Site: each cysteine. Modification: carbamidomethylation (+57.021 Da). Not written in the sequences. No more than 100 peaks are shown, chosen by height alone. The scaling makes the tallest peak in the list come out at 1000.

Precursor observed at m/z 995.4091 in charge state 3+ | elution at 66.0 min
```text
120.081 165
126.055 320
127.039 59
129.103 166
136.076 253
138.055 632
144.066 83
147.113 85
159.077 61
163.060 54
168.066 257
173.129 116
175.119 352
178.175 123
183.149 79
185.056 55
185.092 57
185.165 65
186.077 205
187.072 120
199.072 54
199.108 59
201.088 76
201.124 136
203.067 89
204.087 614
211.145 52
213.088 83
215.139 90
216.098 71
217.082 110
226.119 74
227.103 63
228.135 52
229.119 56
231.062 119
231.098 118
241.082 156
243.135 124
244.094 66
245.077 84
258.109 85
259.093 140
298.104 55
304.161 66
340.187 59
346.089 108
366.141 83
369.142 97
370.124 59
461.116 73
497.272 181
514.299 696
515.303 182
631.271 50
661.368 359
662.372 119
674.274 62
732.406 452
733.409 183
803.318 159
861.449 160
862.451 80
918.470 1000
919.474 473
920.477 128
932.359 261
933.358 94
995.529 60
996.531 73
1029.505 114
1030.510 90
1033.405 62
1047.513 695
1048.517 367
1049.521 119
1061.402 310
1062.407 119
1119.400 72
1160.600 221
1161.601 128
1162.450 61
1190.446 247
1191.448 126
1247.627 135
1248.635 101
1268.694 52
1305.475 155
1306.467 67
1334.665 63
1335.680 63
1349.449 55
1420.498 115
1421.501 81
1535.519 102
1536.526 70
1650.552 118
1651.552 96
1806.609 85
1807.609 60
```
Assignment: ADDSREEEEEN[Deamidated]DDDSSLEGEAFPLER, confident, 99%
Mass error: +3.1 ppm
Bond coverage: 20 of 25
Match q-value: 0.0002
Source protein: Striatin-interacting protein 1 (Strip1, Q8C079)
Protein's organism: Mus musculus
Order taken from the database: A1-D2, D3-E6, P23-L24
Fragment ions:
120.08: Imm-F
159.08: a2
173.13: int SL-CO
175.12: y1
183.15: int PL-CO
185.06: int DS-H2O
187.07: b2
201.09: int EA
201.12: int SL
203.07: int DS
211.15: int PL
215.14: int LE-CO
217.08: int EN[Deamidated]-CO
231.06: int DD
231.10: int EE-CO
241.08: int EE-H2O
243.14: int LE
245.08: int EN[Deamidated]
258.11: int GEA
259.09: int EE
304.16: y2
340.19: int PLE
346.09: int N[Deamidated]DD
461.12: int N[Deamidated]DDD
497.27: y4-NH3
514.30: y4
515.30: y4 M+1
661.37: y5
662.37: y5 M+1
674.27: b6
732.41: y6
733.41: y6 M+1
803.32: b7
861.45: y7
862.45: y7 M+1
918.47: y8
919.47: y8 M+1
920.48: y8 M+2
932.36: b8
933.36: b8 M+1
1029.51: y9-H2O
1030.51: y9-H2O M+1
1033.41: a9
1047.51: y9
1048.52: y9 M+1
1049.52: y9 M+2
1061.40: b9
1062.41: b9 M+1
1160.60: y10
1161.60: y10 M+1
1162.45: a10
1190.45: b10
1191.45: b10 M+1
1247.63: y11
1248.64: y11 M+1
1305.48: b11
1306.47: b11 M+1
1334.67: y12
1335.68: y12 M+1
1420.50: b12
1421.50: b12 M+1
1535.52: b13
1536.53: b13 M+1
1650.55: b14
1651.55: b14 M+1
1806.61: b16-H2O
1807.61: b16-H2O M+1

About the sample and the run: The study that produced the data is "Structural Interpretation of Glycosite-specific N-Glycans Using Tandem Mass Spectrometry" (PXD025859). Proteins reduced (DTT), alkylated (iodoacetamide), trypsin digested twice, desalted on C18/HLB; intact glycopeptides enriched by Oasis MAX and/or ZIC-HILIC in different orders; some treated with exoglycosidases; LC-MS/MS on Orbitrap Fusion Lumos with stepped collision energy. Sample details: organism: Mus musculus; material: brain; treatment: sialidase. Protease for the digest: trypsin. Note that the data were acquired on Orbitrap Fusion Lumos with HCD fragmentation.